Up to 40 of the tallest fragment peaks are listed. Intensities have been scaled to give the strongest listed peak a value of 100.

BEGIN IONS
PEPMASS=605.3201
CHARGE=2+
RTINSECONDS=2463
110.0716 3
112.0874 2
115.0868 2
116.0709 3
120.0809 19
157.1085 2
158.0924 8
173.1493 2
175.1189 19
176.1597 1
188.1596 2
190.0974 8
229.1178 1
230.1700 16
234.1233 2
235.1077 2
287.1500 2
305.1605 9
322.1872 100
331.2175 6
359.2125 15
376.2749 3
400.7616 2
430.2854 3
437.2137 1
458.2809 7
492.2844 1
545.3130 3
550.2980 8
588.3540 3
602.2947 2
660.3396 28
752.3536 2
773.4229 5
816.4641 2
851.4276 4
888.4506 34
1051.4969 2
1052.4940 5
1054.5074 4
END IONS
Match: [TMT6plex]-EVSDLDFR
Confidence: near certain, 99%
Mods: a TMT 6/10/11-plex tag on the N-terminus | Calculated monoisotopic mass: 1208.6240 Da | Explained intensity: 85% | Cleavages seen: 7 of 7 | Measured neutral mass: 1208.626 Da | Order not shown by the fragments: none
Matched peaks: y1 175.12 | y2 322.19 | y3 437.21 | y4 550.30 | y6 752.35 | y7 851.43 | b1 359.21 | b2 458.28 | b3 545.31 | b4 660.34 | b5 773.42 | b6 888.45 | y1-H2O 157.11 | y1-NH3 158.09 | y2-NH3 305.16 | a1 331.22 | a2 430.29 | int(DL) 229.12 | imm R-NH3 112.09 | imm F 120.08 | tag ion 230.17

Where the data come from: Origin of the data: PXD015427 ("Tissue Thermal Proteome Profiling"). Material from Rattus norvegicus was analysed. Cleaved with trypsin. Data were collected with HCD fragmentation on Q Exactive.